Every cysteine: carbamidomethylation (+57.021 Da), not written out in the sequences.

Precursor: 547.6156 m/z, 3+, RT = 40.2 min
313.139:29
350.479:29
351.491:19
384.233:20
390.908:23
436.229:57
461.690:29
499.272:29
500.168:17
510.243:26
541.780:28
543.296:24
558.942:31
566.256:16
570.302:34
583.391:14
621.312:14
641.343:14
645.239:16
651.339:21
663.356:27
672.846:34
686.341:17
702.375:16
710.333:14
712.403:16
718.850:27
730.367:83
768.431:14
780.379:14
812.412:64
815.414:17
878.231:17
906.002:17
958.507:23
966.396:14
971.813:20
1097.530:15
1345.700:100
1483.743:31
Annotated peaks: 436.229 -> y4, 730.367 -> y6, 384.233 -> b4, 499.272 -> b5, 570.302 -> b6, 812.412 -> b8
Match: RGVADANQVFFGFGR (prob. 90%)
Modifications: none
Chemical formula: C74H109N23O20
Mass error: +1.9 ppm
Bonds covered: 6 of 14
From protein: TonB-dependent Receptor Plug Domain (SAMN05444388_10978, A0A1M5S0F2)
Residues: 918-932
Protein's organism: Flavobacterium johnsoniae
Precursor neutral mass: 1639.825 Da
Termini: one end was not made by the enzyme

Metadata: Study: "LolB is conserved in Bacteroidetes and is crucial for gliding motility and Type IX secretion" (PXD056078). Sample species: Flavobacterium johnsoniae. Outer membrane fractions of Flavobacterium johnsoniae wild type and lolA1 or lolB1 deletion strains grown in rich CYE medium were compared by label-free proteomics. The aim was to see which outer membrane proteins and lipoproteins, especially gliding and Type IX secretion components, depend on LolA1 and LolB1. The digestion used trypsin. MS instrument: timsTOF Pro.